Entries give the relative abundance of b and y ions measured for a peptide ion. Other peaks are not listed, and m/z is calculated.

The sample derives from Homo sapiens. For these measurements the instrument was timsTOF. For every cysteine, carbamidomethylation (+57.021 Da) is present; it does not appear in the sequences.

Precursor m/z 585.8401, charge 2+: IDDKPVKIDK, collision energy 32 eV
-----
• 344.145 [37] (b(3))
• 375.224 [72] (y(3))
• 472.240 [21] (b(4))
• 503.319 [34] (y(4))
• 569.293 [84] (b(5))
• 602.387 [37] (y(5))
• 668.361 [48] (b(6))
• 699.440 [100] (y(6))
• 796.456 [33] (b(7))
• 827.535 [31] (y(7))
• 909.540 [33] (b(8))
• 942.562 [29] (y(8))
• 1024.567 [30] (b(9))
• 1057.589 [30] (y(9))
-----

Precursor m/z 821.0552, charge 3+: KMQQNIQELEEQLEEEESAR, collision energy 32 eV
-----
• 246.156 [22] (y(2))
• 333.188 [29] (y(3))
• 372.197 [67] (b(6)^2+)
• 425.183 [35] (y(7)^2+)
• 436.226 [58] (b(7)^2+)
• 462.231 [35] (y(4))
• 500.748 [55] (b(8)^2+)
• 516.260 [35] (b(4))
• 545.754 [100] (y(9)^2+)
• 557.290 [35] (b(9)^2+)
• 591.273 [29] (y(5))
• 610.276 [44] (y(10)^2+)
• 621.811 [42] (b(10)^2+)
• 630.303 [19] (b(5))
• 674.797 [30] (y(11)^2+)
• 686.332 [39] (b(11)^2+)
• 720.316 [55] (y(6))
• 743.387 [52] (b(6))
• 750.362 [36] (b(12)^2+)
• 795.860 [43] (y(13)^2+)
• 806.904 [66] (b(13)^2+)
• 849.358 [80] (y(7))
• 859.889 [20] (y(14)^2+)
• 871.425 [62] (b(14)^2+)
• 871.445 [33] (b(7))
• 935.946 [46] (b(15)^2+)
• 962.443 [47] (y(8))
• 1000.467 [29] (b(16)^2+)
• 1000.488 [46] (b(8))
• 1037.482 [27] (y(17)^2+)
• 1064.989 [36] (b(17)^2+)
• 1090.501 [33] (y(9))
• 1108.505 [42] (b(18)^2+)
• 1113.572 [33] (b(9))
• 1144.023 [37] (b(19)^2+)
• 1219.544 [24] (y(10))
• 1242.615 [27] (b(10))
• 1348.586 [22] (y(11))
• 1371.657 [15] (b(11))
• 1590.713 [9] (y(13))
-----

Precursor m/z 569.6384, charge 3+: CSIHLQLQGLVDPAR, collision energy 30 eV
-----
• 343.209 [68] (y(3))
• 364.208 [78] (y(7)^2+)
• 370.181 [91] (b(6)^2+)
• 426.723 [59] (b(7)^2+)
• 458.236 [90] (y(4))
• 484.780 [60] (y(9)^2+)
• 490.753 [30] (b(8)^2+)
• 498.213 [47] (b(4))
• 519.263 [53] (b(9)^2+)
• 557.304 [74] (y(5))
• 611.297 [33] (b(5))
• 670.388 [29] (y(6))
• 727.410 [100] (y(7))
• 730.423 [20] (y(13)^2+)
• 739.356 [35] (b(6))
• 852.440 [71] (b(7))
• 855.468 [37] (y(8))
• 968.552 [18] (y(9))
• 980.498 [17] (b(8))
• 1037.520 [37] (b(9))
• 1096.611 [44] (y(10))
• 1150.604 [34] (b(10))
-----

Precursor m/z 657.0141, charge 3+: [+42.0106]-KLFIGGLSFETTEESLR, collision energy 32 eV
-----
• 375.235 [55] (y(3))
• 504.278 [42] (y(4))
• 601.371 [43] (b(5))
• 633.320 [100] (y(5))
• 734.368 [77] (y(6))
• 835.416 [55] (y(7))
• 843.423 [15] (y(15)^2+)
• 858.508 [26] (b(8))
• 964.458 [30] (y(8))
• 1005.577 [28] (b(9))
• 1111.527 [40] (y(9))
• 1134.619 [44] (b(10))
• 1198.559 [15] (y(10))
-----

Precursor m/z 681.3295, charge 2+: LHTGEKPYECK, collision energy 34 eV
-----
• 251.150 [22] (b(2))
• 307.143 [44] (y(2))
• 352.198 [100] (b(3))
• 538.262 [28] (b(5))
• 599.249 [25] (y(4))
• 666.357 [25] (b(6))
• 696.302 [53] (y(5))
• 824.397 [56] (y(6))
• 926.473 [13] (b(8))
• 1010.461 [13] (y(8))
• 1055.516 [27] (b(9))
• 1111.509 [61] (y(9))
• 1215.546 [20] (b(10))
• 1248.568 [13] (y(10))
-----

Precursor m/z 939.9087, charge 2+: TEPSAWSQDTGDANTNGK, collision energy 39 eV
-----
• 604.305 [100] (y(6))
• 672.299 [72] (b(6))
• 877.401 [78] (y(9))
• 1103.464 [36] (b(10))
• 1207.519 [53] (y(12))
• 1393.598 [95] (y(13))
-----

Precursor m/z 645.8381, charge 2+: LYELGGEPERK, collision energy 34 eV
-----
• 277.155 [45] (b(2))
• 406.197 [35] (b(3))
• 529.309 [44] (y(4))
• 576.303 [30] (b(5))
• 633.324 [31] (b(6))
• 658.352 [34] (y(5))
• 715.373 [27] (y(6))
• 772.395 [100] (y(7))
• 885.479 [40] (y(8))
• 1014.521 [31] (y(9))
• 1177.585 [22] (y(10))
-----

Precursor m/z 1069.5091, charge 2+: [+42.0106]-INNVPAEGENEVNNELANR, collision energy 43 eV
-----
• 270.145 [25] (b(2))
• 360.199 [30] (y(3))
• 384.188 [36] (b(3))
• 473.283 [25] (y(4))
• 483.256 [100] (b(4))
• 651.346 [22] (b(6))
• 716.369 [24] (y(6))
• 780.389 [20] (b(7))
• 830.411 [36] (y(7))
• 929.480 [35] (y(8))
• 1058.522 [9] (y(9))
• 1080.496 [18] (b(10))
• 1172.565 [12] (y(10))
• 1209.538 [25] (b(11))
• 1301.608 [16] (y(11))
• 1358.630 [14] (y(12))
• 1487.672 [23] (y(13))
• 1655.762 [20] (y(15))
-----

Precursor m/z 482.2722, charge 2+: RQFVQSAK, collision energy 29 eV
-----
• 218.150 [18] (y(2))
• 285.167 [25] (b(2))
• 305.182 [17] (y(3))
• 432.235 [48] (b(3))
• 433.241 [27] (y(4))
• 531.304 [100] (b(4))
• 532.309 [17] (y(5))
• 659.362 [95] (b(5))
• 679.377 [25] (y(6))
• 746.394 [29] (b(6))
• 807.436 [11] (y(7))
• 817.432 [72] (b(7))
-----

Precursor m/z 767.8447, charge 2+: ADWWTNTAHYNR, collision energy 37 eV
-----
• 187.071 [72] (b(2))
• 289.162 [32] (y(2))
• 373.151 [40] (b(3))
• 452.225 [28] (y(3))
• 559.230 [23] (b(4))
• 589.284 [100] (y(4))
• 660.278 [29] (b(5))
• 660.321 [97] (y(5))
• 761.369 [33] (y(6))
• 875.368 [28] (b(7))
• 875.412 [25] (y(7))
• 946.405 [33] (b(8))
• 976.460 [49] (y(8))
• 1083.464 [17] (b(9))
• 1162.539 [42] (y(9))
• 1246.528 [26] (b(10))
-----

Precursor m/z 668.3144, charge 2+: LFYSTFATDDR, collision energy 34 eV
-----
• 261.160 [14] (b(2))
• 290.146 [19] (y(2))
• 405.173 [18] (y(3))
• 424.223 [10] (b(3))
• 506.221 [22] (y(4))
• 511.255 [29] (b(4))
• 577.258 [23] (y(5))
• 612.303 [20] (b(5))
• 724.326 [100] (y(6))
• 825.374 [29] (y(7))
• 912.406 [54] (y(8))
• 1075.469 [50] (y(9))
• 1222.537 [26] (y(10))
-----